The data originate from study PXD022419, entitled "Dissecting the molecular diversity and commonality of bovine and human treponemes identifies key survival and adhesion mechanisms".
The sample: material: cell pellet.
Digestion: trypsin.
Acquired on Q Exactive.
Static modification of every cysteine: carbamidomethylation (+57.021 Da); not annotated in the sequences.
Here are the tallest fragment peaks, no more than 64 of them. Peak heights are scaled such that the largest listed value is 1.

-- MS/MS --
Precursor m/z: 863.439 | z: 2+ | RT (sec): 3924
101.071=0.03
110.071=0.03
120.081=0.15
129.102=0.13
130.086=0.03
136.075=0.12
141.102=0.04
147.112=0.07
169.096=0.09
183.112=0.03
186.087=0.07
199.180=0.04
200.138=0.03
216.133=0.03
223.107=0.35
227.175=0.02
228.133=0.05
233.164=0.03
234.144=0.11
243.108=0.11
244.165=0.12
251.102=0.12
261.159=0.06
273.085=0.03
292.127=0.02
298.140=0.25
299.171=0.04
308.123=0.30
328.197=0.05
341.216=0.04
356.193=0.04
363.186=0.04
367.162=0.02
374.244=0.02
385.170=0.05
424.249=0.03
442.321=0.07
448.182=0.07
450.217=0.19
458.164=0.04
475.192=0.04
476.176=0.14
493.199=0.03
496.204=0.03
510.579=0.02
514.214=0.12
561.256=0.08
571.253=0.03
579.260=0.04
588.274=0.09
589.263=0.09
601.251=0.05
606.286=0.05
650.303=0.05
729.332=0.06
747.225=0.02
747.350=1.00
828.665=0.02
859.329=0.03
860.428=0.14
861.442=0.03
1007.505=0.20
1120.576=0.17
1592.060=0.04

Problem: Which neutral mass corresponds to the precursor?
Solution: Using (m/z − 1.00728) × 2, the mass is 1724.863 Da.

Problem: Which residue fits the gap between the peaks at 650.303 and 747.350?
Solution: Subtraction gives 97.047, which matches the residue mass of proline (P) (97.053).

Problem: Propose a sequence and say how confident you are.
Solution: SYGANLIFLPAESESK
Est. probability: 99%

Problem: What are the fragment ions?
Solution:
y1	147.11
y2	234.14
y3	363.19
y4	450.22
y5	579.26
y6	650.30
y7	747.35
y8	860.43
y9	1007.51
y10	1120.58
b2	251.10
b3	308.12
b5	493.20
b6	606.29
y1-H2O	129.10
y1-NH3	130.09
y2-H2O	216.13
y7-H2O	729.33
b5-H2O	475.19
b5-NH3	476.18
b6-H2O	588.27
b6-NH3	589.26
a2	223.11
internal PA-CO	141.10
internal PA	169.10
internal AN	186.09
internal LI-CO	199.18
internal NL-CO	200.14
internal LI	227.18
internal NL	228.13
internal IF-CO	233.16
internal GAN	243.11
internal IF	261.16
internal YGA	292.13
internal PAE	298.14
internal ANL	299.17
internal NLI	341.22
internal GANL	356.19
internal LIF	374.24
internal PAES	385.17
internal PAESE	514.21
F immonium	120.08
Y immonium	136.08

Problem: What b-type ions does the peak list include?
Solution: b2, b3, b5 and b6.

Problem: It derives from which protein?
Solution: ABC3 transporter permease protein domain-containing protein (HMPREF9195_02237, A0AA87NPZ9, Treponema medium), residues 56 to 71.

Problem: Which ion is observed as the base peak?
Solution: What appears at m/z 747.350 is y7, namely the last 7 residues (PAESESK), charge 1+.